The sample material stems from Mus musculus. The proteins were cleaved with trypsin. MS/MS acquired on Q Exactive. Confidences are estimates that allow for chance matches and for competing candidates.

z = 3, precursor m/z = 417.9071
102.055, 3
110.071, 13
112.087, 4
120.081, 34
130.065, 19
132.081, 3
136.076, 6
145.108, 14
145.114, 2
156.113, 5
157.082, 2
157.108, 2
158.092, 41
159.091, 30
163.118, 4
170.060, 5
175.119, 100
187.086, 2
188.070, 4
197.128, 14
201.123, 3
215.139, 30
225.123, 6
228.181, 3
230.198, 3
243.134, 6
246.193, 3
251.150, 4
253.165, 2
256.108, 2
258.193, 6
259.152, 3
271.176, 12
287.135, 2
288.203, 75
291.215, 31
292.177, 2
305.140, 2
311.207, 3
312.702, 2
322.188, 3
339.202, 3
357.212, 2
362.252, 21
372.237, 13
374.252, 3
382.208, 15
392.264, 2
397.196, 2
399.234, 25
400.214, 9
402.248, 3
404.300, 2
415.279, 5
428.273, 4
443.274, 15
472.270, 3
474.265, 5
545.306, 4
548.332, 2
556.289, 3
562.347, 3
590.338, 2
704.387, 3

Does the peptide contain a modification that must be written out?
Yes, an iTRAQ 4-plex tag on the N-terminus and an iTRAQ 4-plex tag on K8.

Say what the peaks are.
291.215  y1
362.252  y2
548.332  y3
258.193  b1
372.237  b2
443.274  b3
590.338  b4
704.387  b5
230.198  a1
415.279  a3
562.347  a4
120.081  imm. F
159.091  imm. W
145.108  intact tag

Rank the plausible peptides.
1. [iTRAQ4plex]-INAFNWAK[iTRAQ4plex]: very high, 99%

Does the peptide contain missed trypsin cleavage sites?
Zero missed sites.

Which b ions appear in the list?
b1, b2, b3, b4 and b5.